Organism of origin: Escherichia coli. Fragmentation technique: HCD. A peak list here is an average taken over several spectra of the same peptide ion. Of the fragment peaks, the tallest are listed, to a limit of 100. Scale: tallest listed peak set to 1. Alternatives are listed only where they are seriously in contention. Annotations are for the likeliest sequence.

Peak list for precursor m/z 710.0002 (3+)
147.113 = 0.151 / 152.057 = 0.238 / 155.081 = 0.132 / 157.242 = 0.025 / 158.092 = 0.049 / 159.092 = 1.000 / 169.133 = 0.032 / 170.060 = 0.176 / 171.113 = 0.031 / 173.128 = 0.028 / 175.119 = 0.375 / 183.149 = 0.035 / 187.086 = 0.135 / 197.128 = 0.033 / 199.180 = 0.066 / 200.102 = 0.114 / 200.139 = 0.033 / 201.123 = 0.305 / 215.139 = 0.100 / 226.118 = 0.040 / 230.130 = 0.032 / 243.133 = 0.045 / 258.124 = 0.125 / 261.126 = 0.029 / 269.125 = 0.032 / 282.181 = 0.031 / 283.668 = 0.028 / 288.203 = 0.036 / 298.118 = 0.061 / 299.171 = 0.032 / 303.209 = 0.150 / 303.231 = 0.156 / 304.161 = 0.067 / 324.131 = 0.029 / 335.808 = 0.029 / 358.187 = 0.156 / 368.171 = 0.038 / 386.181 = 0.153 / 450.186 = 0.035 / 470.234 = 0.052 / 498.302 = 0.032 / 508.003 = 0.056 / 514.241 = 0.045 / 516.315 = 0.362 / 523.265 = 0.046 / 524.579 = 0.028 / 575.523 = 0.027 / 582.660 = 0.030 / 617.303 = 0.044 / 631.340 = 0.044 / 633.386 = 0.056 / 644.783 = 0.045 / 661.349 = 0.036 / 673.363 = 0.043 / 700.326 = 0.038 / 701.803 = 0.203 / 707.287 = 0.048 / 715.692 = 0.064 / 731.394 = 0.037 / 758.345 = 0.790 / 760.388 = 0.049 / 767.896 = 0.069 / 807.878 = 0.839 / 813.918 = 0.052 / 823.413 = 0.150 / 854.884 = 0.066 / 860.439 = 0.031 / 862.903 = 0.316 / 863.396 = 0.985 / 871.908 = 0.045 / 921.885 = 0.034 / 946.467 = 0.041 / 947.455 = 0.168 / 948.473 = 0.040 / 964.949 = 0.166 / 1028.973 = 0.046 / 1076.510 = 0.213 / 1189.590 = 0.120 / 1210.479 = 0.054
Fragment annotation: 175.119 y1 | 304.161 y2 | 516.315 y4 | 631.340 y5 | 760.388 y6 | 523.265 y8^2 | 644.783 y9^2 | 701.803 y10^2 | 758.345 y11^2 | 807.878 y12^2 | 871.908 y13^2 | 964.949 y14^2 | 1028.973 y16^2 | 200.102 b3 | 386.181 b4 | 514.241 b5 | 158.092 y1-NH3 | 498.302 y4-H2O | 862.903 y13-H2O^2 | 368.171 b4-H2O | 823.413 b8-NH3 | 358.187 a4 | 230.130 AW-CO internal | 258.124 AW internal | 159.092 immonium W
Proposed peptide: AGAWQVINY[+79.9663]REEDLVER (almost certain, 99%)
Chemical formula: C90H139N26O32P
From protein: Quinone oxidoreductase 1 (qorA, P28304)
Residues whose order the peaks leave open: G2-A3, R10-E11, L14-V15